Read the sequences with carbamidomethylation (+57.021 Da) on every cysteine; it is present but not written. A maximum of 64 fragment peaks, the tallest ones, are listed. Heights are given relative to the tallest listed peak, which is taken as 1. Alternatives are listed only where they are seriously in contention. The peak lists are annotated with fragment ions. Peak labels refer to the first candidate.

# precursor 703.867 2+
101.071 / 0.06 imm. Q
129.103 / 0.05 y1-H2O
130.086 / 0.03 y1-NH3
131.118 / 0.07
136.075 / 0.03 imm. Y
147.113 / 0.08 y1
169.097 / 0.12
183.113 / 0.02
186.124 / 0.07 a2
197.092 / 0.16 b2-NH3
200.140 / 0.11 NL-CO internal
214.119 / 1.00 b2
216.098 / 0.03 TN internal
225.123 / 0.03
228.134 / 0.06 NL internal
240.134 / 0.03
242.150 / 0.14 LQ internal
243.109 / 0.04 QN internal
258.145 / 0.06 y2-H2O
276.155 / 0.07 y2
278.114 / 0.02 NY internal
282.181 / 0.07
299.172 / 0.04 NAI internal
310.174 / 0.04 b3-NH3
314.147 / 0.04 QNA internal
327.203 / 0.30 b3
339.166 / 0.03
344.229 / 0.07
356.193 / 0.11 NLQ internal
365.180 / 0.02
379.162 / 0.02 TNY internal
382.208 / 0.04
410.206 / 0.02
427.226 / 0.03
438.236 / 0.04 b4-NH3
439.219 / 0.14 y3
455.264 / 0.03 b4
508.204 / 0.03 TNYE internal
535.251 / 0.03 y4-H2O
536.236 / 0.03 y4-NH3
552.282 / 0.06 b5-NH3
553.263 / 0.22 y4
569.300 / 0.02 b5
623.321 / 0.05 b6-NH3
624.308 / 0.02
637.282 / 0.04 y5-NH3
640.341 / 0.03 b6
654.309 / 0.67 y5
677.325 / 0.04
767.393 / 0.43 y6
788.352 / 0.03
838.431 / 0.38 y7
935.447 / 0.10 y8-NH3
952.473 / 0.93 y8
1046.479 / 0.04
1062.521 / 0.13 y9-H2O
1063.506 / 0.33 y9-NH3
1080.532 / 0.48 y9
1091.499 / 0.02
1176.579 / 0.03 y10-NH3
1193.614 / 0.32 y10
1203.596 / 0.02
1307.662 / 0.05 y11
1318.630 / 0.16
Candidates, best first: {"VNLQNAITNYEK": "99%"}
Mods: none
Calculated monoisotopic mass: 1405.7201 Da
Cleavages seen: 11 of 11
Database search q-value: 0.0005
Order not shown by the fragments: none

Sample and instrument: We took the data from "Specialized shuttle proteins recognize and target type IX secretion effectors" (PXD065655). Derived from Flavobacterium johnsoniae. The sample: strain: CJ1827 (streptomycin-resistant derivative of ATCC 17061); material: cell lysate; medium: Casitone Yeast Extract (CYE); extract: anti-GFP co-immunoprecipitation after DSSO cross-linking. Proteins were subjected to digestion with trypsin. Run on Q Exactive Plus. Fragment peaks have been charge-reduced to 1+ wherever their charge could be determined.